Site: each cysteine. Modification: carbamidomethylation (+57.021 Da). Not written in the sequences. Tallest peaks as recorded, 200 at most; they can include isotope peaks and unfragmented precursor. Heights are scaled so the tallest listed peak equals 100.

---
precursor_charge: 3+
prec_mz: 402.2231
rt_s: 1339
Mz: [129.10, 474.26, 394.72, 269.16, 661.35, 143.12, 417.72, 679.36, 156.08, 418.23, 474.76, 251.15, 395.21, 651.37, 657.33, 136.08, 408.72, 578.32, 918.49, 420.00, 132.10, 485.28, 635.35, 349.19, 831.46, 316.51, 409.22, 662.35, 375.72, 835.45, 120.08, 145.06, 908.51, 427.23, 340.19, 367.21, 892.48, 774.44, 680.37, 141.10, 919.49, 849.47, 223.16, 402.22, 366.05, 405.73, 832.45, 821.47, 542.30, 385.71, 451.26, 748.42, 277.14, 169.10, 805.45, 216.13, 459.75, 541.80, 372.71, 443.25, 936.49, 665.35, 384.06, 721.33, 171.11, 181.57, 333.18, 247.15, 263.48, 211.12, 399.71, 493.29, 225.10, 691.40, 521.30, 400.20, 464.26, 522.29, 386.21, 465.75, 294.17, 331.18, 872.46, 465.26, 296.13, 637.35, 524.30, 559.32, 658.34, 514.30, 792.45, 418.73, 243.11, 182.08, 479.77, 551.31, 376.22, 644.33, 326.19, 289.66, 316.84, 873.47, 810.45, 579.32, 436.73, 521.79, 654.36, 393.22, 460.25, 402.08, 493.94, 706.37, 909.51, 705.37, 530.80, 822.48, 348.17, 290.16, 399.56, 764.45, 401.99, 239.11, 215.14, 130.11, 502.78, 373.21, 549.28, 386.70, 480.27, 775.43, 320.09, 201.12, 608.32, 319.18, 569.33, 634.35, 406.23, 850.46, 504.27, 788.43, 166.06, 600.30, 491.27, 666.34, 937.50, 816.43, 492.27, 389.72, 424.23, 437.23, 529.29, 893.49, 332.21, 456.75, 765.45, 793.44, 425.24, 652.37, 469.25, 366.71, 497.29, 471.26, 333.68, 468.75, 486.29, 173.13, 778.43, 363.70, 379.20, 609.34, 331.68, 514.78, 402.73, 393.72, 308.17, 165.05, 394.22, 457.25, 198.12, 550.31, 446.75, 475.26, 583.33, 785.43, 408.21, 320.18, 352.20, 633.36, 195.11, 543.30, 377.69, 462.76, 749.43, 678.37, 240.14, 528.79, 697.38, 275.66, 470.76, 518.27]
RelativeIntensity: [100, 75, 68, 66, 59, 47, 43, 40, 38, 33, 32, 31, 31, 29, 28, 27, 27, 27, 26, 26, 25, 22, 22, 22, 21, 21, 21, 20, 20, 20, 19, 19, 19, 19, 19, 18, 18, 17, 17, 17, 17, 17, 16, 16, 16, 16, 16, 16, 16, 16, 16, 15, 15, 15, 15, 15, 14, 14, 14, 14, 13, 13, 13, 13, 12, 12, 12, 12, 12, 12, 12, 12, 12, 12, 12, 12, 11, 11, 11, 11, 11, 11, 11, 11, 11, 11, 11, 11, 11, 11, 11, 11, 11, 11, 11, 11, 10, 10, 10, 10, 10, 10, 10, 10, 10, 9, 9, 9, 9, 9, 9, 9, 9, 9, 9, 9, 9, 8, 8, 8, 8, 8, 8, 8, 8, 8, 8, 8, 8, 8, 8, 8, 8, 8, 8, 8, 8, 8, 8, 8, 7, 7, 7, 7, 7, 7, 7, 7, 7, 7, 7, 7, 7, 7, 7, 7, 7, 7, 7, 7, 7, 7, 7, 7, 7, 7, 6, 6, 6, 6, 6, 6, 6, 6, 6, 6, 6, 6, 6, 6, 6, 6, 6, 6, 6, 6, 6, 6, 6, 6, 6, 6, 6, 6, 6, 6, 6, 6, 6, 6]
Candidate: SGIHRNLGTHL (prob. 99%)
Modifications: none
Molecular formula: C51H85N19O15
Precursor mass error: +0.2 ppm
Matched intensity: 26%
Bonds covered: 10 of 10
Precursor neutral mass: 1203.647 Da
Annotation: 132.10 -> y1, 145.06 -> b2, 240.14 -> b3-18, 251.15 -> y2-18, 269.16 -> y2, 296.13 -> internal-GTH, 308.17 -> internal-GIH, 316.51 -> y8^3+, 316.84 -> y8^3+ isotope, 333.18 -> b6^2+, 333.68 -> b6^2+ isotope, 352.20 -> y3-18, 373.21 -> y10^3+, 389.72 -> b7^2+, 402.22 -> precursor^3+, 405.73 -> y7^2+, 408.21 -> internal-HRN, 409.22 -> y4-18, 427.23 -> y4, 459.75 -> b9-18^2+, 460.25 -> b9-18^2+ isotope, 465.26 -> y8-18^2+, 465.75 -> y8-17^2+, 468.75 -> b9^2+, 469.25 -> b9^2+ isotope, 474.26 -> y8^2+, 474.76 -> y8^2+ isotope, 475.26 -> y8^2+ 2nd isotope, 521.30 -> internal-IHRN, 521.79 -> y9-18^2+, 522.29 -> y9-17^2+, 530.80 -> y9^2+, 550.31 -> y10-18^2+, 551.31 -> b5, 559.32 -> y10^2+, 654.36 -> y6, 665.35 -> b6, 778.43 -> b7, 792.45 -> y7-18, 793.44 -> y7-17, 810.45 -> y7, 835.45 -> b8, 908.51 -> a9, 909.51 -> a9 isotope, 918.49 -> b9-18, 919.49 -> b9-18 isotope, 936.49 -> b9, 937.50 -> b9 isotope

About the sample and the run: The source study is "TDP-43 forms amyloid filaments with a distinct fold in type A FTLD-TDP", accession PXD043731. Organism: Homo sapiens. Proteins were digested with chymotrypsin. Fragmentation: HCD; instrument: Orbitrap Eclipse.